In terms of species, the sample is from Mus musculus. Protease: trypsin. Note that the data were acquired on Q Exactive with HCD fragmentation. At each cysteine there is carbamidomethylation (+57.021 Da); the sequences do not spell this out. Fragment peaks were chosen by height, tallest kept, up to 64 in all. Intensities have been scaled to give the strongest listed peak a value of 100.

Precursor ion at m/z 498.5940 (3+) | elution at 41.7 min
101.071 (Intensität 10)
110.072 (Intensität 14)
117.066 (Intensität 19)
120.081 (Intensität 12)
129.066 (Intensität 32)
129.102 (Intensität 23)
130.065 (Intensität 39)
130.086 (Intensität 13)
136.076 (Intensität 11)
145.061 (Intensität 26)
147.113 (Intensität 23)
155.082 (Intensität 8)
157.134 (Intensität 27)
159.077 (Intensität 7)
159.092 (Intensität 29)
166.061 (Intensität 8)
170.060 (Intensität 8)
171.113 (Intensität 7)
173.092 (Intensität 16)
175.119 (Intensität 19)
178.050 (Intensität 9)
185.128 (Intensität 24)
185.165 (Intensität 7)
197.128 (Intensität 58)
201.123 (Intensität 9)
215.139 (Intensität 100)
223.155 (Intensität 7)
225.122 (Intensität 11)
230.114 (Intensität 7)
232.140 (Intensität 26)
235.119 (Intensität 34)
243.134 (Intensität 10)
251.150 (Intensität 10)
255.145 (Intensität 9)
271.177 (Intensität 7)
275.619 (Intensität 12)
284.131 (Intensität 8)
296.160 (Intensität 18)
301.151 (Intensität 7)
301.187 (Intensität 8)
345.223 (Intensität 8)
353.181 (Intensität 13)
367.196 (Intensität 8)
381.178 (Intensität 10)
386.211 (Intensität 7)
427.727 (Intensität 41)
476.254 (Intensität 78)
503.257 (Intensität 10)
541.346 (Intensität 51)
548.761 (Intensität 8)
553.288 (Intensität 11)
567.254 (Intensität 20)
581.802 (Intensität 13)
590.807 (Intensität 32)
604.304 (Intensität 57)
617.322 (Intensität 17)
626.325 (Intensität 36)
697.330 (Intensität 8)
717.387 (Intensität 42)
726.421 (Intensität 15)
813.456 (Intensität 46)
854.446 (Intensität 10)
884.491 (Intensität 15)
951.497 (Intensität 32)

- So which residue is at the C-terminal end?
  It is arginine (R).

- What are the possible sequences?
  EIAGATPHITAAEGR [confident]

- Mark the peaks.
  215.139 a2; 476.254 y9^2; 604.304 y6; 717.387 y7; 427.727 y8^2; 626.325 y13^2; 235.119 PH internal; 129.066 AG internal; 951.497 y9; 590.807 y12^2; 157.134 IA-CO internal; 232.140 y2; 185.128 IA internal; 175.119 y1; 296.160 b3-H2O; 617.322 y13-H2O^2; 173.092 AT internal; 110.072 H immonium; 581.802 y12-H2O^2; 353.181 b4-H2O; 553.288 y11-H2O^2; 225.122 b2-H2O; 101.071 AG-CO internal; 854.446 y8; 251.150 HI internal; 503.257 y5; 243.134 b2; 155.082 AT-H2O internal; 223.155 HI-CO internal; 301.151 AGAT internal; 230.114 GAT internal

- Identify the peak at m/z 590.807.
  At m/z 590.807: y12^2, corresponding to the last 12 residues (GATPHITAAEGR), charge 2+.

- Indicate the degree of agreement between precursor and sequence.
  The m/z should be 498.5951 in theory, so the error is -2.2 ppm.